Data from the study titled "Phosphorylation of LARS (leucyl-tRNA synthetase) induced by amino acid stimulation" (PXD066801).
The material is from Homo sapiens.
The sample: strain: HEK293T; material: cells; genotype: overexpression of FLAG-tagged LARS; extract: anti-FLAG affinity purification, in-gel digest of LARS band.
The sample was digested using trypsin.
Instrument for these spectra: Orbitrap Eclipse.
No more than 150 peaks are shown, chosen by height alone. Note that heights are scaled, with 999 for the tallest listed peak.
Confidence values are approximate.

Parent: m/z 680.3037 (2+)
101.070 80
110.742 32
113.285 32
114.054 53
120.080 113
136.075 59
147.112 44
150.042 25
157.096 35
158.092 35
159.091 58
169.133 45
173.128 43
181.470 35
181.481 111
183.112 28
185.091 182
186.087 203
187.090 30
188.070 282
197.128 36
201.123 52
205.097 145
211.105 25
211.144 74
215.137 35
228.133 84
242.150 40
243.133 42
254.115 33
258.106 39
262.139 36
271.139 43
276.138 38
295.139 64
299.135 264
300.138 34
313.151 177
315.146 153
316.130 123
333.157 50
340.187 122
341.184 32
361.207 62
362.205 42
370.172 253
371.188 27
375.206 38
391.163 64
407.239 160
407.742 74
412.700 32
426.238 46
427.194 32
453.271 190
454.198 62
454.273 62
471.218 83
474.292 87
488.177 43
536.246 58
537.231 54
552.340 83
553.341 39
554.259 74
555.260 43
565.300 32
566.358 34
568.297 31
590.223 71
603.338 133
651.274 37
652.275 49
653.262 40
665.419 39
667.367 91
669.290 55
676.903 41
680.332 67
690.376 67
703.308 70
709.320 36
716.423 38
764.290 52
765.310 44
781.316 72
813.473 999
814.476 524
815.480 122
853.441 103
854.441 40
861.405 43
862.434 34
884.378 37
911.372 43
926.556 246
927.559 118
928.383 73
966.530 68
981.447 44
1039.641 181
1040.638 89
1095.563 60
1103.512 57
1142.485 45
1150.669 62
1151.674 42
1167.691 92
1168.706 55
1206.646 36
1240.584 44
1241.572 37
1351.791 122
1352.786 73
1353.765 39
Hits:
1) FQDNFEFVQW (0.90)
PTMs: none
Formula: C66H82N14O18
Calculated mass: 1358.5932 Da
Mass error: -0.2 ppm
Matched intensity: 12%
Bonds covered: 7 of 9
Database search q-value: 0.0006
Protein match: Microtubule-associated protein RP/EB family member 1 (MAPRE1, Q15691)
Residues: 101-110
Peptide ends: one end was not made by the enzyme
Order not fixed by the main ion series: F1-Q2, N4-F5
Marked peaks: imm. Q = 101.070, imm. F = 120.080, imm. W = 159.091, y1 = 205.097, b2 = 276.138, y2-H2O = 315.146, y2-NH3 = 316.130, y2 = 333.157, b3 = 391.163, b4-NH3 = 488.177, b5 = 652.275, b6-NH3 = 764.290, b6 = 781.316, b7-NH3 = 911.372, b7 = 928.383